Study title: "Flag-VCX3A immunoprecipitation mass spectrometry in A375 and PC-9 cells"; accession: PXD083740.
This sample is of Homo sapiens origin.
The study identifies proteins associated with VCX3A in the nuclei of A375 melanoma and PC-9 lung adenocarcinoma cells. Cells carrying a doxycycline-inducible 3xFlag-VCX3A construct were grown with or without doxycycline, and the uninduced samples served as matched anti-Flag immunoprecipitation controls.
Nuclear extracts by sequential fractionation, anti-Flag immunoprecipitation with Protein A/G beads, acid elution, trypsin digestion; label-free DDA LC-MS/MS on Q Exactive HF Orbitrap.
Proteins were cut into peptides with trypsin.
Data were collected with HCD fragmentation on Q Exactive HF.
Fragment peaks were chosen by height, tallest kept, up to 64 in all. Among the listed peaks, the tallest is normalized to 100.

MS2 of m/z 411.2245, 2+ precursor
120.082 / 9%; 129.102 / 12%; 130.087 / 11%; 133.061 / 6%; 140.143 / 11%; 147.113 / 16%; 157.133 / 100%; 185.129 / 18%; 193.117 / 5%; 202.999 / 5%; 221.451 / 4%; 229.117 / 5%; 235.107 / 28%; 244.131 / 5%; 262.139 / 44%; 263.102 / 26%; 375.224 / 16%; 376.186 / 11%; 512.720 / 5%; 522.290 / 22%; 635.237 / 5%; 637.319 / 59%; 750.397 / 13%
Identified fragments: y1 = 147.113 | y2 = 262.139 | y3 = 375.224 | y4 = 522.290 | y5 = 637.319 | y6 = 750.397 | b2 = 185.129 | y1-H2O = 129.102 | y1-NH3 = 130.087 | y2-H2O = 244.131 | a2 = 157.133 | int. LD = 229.117 | int. DF-CO = 235.107 | int. DF = 263.102 | int. LDF = 376.186 | immonium F = 120.082
Putative IDs:
1) ALDFLDK	0.99
Elemental formula: C38H60N8O12
Monoisotopic mass: 820.4331 Da
Bond coverage: 6 of 6
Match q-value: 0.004
Observed mass: 820.434 Da
Specificity: one end was not made by the enzyme
Order not shown by the fragments: none